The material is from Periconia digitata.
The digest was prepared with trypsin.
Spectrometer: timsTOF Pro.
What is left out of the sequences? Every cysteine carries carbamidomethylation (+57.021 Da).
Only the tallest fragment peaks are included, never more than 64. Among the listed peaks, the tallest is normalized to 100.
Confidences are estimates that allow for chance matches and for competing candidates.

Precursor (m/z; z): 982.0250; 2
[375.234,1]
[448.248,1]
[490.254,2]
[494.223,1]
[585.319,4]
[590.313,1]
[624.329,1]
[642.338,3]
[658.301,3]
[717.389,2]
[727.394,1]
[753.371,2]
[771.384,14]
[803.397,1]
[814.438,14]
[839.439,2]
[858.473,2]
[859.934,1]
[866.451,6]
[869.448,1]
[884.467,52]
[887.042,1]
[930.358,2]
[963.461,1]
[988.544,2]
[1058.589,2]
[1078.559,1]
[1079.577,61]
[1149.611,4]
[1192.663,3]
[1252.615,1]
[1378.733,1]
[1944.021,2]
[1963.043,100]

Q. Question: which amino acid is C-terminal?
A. Arginine (R).

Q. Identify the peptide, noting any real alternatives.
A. LLETQGEIPPAPAGVDLSR, very high, 99%

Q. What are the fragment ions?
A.
375.234: y3
490.254: y4
585.319: b5
624.329: b6-H2O
642.338: b6
717.389: y7
753.371: b7-H2O
771.384: b7
814.438: y8
859.934: y17-H2O++
866.451: b8-H2O
884.467: b8
1078.559: b10
1079.577: y11
1149.611: b11
1192.663: y12
1378.733: y14
1963.043: precursor